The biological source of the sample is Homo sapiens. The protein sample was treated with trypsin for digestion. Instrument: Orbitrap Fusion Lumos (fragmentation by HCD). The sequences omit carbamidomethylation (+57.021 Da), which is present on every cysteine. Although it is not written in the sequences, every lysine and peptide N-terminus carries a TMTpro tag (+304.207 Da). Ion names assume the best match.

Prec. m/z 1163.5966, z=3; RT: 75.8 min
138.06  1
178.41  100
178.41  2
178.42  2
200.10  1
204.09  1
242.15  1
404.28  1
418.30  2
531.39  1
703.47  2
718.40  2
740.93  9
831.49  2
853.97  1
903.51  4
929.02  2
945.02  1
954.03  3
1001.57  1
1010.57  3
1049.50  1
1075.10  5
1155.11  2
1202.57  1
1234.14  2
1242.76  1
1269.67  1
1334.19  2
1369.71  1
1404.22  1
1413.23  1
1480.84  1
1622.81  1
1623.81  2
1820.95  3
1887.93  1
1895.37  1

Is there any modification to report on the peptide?
No, none.

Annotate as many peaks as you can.
404.28 -> b1+, 718.40 -> b4+, 831.49 -> b5+, 1480.84 -> b8+, 740.93 -> b8++, 853.97 -> b10++, 903.51 -> b11++, 954.03 -> b12++, 1010.57 -> b13++, 1075.10 -> b14++, 1155.11 -> b15++, 1234.14 -> b17++, 1269.67 -> b18++, 1334.19 -> b19++, 1369.71 -> b20++, 1413.23 -> b21++, 945.02 -> b12-H2O++, 1001.57 -> b13-H2O++, 1404.22 -> b21-H2O++, 242.15 -> int(AGI)

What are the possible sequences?
1) VEGQLGCKPEVTIECTGAEASIQAGIY (99%)

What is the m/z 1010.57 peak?
The peak at m/z 1010.57 is assigned to b13++, which represents the first 13 residues (VEGQLGCKPEVTI), charge 2+.

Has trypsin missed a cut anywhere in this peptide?
Zero missed sites.

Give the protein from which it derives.
Sorbitol dehydrogenase (SORD, Q00796), residues 236 to 262.

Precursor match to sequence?
Referenced to the computed m/z of 1163.6014, the error is -4.1 ppm.